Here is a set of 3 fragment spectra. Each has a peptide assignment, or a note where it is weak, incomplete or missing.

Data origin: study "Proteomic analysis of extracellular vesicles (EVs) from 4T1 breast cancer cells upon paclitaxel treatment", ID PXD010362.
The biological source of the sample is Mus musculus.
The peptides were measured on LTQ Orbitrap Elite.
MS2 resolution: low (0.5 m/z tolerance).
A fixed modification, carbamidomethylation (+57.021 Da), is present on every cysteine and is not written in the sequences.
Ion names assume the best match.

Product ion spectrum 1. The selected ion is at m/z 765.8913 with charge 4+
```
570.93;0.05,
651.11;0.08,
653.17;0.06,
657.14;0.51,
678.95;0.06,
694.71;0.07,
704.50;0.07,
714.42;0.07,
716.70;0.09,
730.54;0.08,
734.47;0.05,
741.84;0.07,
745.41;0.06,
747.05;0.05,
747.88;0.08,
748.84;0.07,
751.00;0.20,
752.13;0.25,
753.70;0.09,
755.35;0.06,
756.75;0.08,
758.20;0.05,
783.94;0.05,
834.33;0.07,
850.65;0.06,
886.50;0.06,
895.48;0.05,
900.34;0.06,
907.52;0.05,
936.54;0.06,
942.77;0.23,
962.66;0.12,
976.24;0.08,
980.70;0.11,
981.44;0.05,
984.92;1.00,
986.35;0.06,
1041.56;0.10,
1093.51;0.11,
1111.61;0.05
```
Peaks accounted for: -
Likeliest peptide: not identified

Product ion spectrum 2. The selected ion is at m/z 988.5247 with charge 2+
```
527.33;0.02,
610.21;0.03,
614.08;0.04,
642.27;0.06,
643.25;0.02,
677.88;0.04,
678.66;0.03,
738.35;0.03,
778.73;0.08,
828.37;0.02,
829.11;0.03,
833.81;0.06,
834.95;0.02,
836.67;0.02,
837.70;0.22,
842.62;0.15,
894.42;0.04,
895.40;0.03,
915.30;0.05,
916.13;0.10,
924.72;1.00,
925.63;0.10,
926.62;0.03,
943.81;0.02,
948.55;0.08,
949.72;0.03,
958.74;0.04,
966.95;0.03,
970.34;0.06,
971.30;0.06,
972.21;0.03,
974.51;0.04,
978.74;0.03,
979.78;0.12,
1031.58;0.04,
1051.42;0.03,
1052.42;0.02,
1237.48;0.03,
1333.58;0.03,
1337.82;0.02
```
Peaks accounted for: -
Likeliest peptide: unidentified

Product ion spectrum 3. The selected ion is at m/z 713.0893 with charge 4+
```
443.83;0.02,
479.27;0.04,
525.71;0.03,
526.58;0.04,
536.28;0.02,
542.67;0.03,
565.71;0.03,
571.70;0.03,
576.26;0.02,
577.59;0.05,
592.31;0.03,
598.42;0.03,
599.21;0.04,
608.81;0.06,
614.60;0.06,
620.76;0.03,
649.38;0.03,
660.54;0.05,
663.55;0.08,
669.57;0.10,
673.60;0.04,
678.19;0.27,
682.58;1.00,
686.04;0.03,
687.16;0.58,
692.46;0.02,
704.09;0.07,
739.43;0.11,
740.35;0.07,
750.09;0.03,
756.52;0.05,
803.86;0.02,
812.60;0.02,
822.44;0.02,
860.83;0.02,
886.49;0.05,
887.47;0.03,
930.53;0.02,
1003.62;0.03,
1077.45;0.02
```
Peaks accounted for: -
Likeliest peptide: unassigned